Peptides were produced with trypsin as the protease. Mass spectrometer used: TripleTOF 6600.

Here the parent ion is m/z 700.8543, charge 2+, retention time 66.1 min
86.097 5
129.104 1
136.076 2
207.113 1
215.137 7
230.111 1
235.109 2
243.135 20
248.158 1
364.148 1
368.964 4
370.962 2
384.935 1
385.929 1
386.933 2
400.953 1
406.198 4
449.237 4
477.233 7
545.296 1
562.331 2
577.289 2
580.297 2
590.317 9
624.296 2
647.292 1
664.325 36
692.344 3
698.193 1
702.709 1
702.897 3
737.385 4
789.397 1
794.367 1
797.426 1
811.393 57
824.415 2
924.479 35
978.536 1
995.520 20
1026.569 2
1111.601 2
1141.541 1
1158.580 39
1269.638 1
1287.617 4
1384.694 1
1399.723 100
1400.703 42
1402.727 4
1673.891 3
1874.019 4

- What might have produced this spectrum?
  IEYALFSQNSTK
Probability: 0.99

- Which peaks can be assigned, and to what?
  811.393: y7
1400.703: precursor
1158.580: y10
664.325: y6
924.479: y8
243.135: b2
995.520: y9
590.317: b5
477.233: b4
215.137: a2
86.097: Imm-L/I
1287.617: y11
406.198: b3
449.237: y4
737.385: b6
692.344: precursor-NH3++
577.289: y5
235.109: internal-YA
136.076: Imm-Y
824.415: b7
1141.541: y10-NH3
794.367: y7-NH3
248.158: y2
364.148: internal-EYA
647.292: y6-NH3
207.113: internal-YA-CO

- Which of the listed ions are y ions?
  y2, y4, y5, y6, y7, y8, y9, y10 and y11.